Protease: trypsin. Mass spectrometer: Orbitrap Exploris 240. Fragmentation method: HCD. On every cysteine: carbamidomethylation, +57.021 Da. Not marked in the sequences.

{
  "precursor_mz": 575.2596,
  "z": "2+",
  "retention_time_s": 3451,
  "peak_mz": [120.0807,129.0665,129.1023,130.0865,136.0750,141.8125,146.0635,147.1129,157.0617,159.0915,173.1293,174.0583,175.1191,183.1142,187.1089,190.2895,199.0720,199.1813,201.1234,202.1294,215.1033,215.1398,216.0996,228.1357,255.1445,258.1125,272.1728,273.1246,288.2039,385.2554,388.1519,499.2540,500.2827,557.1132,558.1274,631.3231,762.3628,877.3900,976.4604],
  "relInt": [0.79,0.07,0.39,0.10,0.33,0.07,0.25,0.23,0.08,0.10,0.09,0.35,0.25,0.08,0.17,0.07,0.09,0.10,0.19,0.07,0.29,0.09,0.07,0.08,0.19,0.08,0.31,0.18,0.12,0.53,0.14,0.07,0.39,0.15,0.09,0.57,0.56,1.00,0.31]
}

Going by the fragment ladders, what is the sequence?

Precursor m/z 575.2596, charge 2+, neutral mass 1148.505 Da.

y series read C-terminus first; origin at water plus a proton (19.018):
y1 175.1191: +156.1013 = R
y2 272.1728: +97.0537 = P
y3 385.2554: +113.0826 = L/I
y4 500.2827: +115.0273 = D
y5 631.3231: +131.0404 = M
y6 762.3628: +131.0397 = M
y7 877.3900: +115.0272 = D
y8 976.4604: +99.0704 = V
Last y -> MH+ (whole peptide): 173.05 = M with the terminal +42.01

From a start of one proton (1.007), the b ions read from the N-terminal end:
b1 174.0583: +173.0510 = M with the terminal +42.01
b2 273.1246: +99.0663 = V
b3 388.1519: +115.0273 = D

The peptide (ac)-MVDMMDLPR is the match, with a theoretical mass of 1148.503 Da. The masses do not tell L from I, so that choice is not read from the ladders.

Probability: 99%
Assigned peaks:
877.3900 y7+
631.3231 y5+
762.3628 y6+
385.2554 y3+
500.2827 y4+
174.0583 b1+
272.1728 y2+
976.4604 y8+
215.1033 internal VD
175.1191 y1+
146.0635 a1+
255.1445 y2-NH3+
273.1246 b2+
187.1089 internal VD-CO
388.1519 b3+